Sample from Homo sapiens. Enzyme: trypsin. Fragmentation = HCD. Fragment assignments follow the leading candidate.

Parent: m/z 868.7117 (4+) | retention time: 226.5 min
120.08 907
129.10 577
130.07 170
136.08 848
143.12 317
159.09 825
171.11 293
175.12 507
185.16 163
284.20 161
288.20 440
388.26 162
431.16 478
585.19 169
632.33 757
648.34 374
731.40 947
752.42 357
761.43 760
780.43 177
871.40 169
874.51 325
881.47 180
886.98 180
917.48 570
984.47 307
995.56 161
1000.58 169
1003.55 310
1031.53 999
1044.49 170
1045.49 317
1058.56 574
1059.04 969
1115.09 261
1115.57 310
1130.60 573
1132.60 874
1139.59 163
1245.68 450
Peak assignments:
175.12  y1
288.20  y2
632.33  y5
731.40  y6
917.48  y7
1031.53  y8
1130.60  y9
648.34  b5
761.43  b6
874.51  b7
1003.55  b8
1132.60  b9
1245.68  b10
1115.09  b20++
1115.57  b9-NH3
143.12  internal-IG-CO
171.11  internal-IG
136.08  imm(Y)
159.09  imm(W)
Top hit: RYTLNILEEIGGGQKVNDDIIVNWVNETLR (near certain)
Mods: none | Elemental formula: C153H247N43O49 | Monoisotopic mass: 3470.8158 Da | Error: +0.6 ppm | Explained intensity: 62% | Cleavages seen: 14 of 29 | Source protein: Plastin-2 (LCP1, P13796)